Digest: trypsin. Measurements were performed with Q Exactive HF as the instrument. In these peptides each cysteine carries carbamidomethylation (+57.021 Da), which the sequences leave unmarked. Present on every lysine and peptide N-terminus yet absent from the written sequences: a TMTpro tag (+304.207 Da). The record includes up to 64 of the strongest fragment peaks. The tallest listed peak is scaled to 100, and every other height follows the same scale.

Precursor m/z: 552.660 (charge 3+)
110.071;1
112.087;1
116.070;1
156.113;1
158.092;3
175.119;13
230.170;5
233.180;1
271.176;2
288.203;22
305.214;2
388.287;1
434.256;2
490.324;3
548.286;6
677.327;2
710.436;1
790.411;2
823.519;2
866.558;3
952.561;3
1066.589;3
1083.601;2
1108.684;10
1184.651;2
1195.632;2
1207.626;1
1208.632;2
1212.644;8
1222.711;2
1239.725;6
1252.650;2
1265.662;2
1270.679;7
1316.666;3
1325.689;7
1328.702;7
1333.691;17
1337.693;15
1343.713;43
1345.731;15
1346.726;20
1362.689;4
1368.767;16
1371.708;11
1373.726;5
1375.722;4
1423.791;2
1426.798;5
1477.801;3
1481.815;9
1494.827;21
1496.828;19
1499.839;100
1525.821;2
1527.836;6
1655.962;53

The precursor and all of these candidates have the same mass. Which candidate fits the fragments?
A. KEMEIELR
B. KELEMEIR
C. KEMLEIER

Answer: B
b and y ions that find a matching peak: 6 for A, 10 for B and 4 for C.

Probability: 0.98
Assignments: [(1655.962, "p"), (288.203, "y2"), (1368.767, "b6"), (175.119, "y1"), (1108.684, "b4"), (1239.725, "b5"), (548.286, "y4"), (866.558, "b2"), (490.324, "b3++"), (158.092, "y1-NH3"), (677.327, "y5"), (271.176, "y2-NH3"), (790.411, "y6"), (305.214, "cleaved tag"), (112.087, "immonium R-NH3")]